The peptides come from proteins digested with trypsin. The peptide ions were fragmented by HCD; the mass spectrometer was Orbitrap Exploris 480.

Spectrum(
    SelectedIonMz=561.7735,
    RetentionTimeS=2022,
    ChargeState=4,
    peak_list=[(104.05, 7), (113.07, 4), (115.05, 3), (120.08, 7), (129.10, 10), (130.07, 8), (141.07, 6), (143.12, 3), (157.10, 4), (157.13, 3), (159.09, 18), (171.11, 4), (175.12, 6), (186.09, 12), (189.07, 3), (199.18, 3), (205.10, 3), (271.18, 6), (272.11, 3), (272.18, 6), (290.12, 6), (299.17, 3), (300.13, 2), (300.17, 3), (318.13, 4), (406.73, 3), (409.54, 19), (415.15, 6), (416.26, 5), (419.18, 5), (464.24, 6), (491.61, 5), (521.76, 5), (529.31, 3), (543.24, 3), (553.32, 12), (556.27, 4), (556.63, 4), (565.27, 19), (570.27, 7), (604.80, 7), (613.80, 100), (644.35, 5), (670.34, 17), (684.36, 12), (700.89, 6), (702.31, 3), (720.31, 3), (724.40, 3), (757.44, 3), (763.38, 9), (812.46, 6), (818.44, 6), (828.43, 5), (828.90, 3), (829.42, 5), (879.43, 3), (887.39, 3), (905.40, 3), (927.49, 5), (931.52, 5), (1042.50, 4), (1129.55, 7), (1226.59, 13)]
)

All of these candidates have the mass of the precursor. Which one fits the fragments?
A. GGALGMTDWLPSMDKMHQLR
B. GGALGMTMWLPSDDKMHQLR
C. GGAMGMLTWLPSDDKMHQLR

It's B: GGALGMTMWLPSDDKMHQLR. Matched ions (b and y): 13 for A, 23 for B and 20 for C.

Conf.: near certain
Ion assignments:
| m/z | ion |
|---|---|
| 104.05 | Imm-M |
| 115.05 | b2 |
| 143.12 | int(LG-28) |
| 159.09 | Imm-W |
| 171.11 | int(LG) |
| 175.12 | y1 |
| 186.09 | b3 |
| 189.07 | int(GM) |
| 271.18 | y2-17 |
| 272.11 | int(GMT-18) |
| 272.18 | int(WL-28) |
| 290.12 | int(GMT) |
| 299.17 | b4 |
| 300.17 | int(WL) |
| 318.13 | int(MW) |
| 406.73 | y6^2 |
| 409.54 | y10^3 |
| 415.15 | int(PSDD) |
| 416.26 | y3 |
| 419.18 | int(TMW) |
| 464.24 | y7^2 |
| 521.76 | y8^2 |
| 543.24 | int(PSDDK) |
| 553.32 | y4 |
| 556.27 | y9-18^2 |
| 565.27 | y9^2 |
| 570.27 | b7-18 |
| 604.80 | y10-18^2 |
| 613.80 | y10^2 |
| 670.34 | y11^2 |
| 684.36 | y5 |
| 763.38 | y12^2 |
| 812.46 | y6 |
| 828.90 | y13^2 |
| 879.43 | y14^2 |
| 887.39 | b9-18 |
| 905.40 | b9 |
| 927.49 | y7 |
| 1042.50 | y8 |
| 1129.55 | y9 |
| 1226.59 | y10 |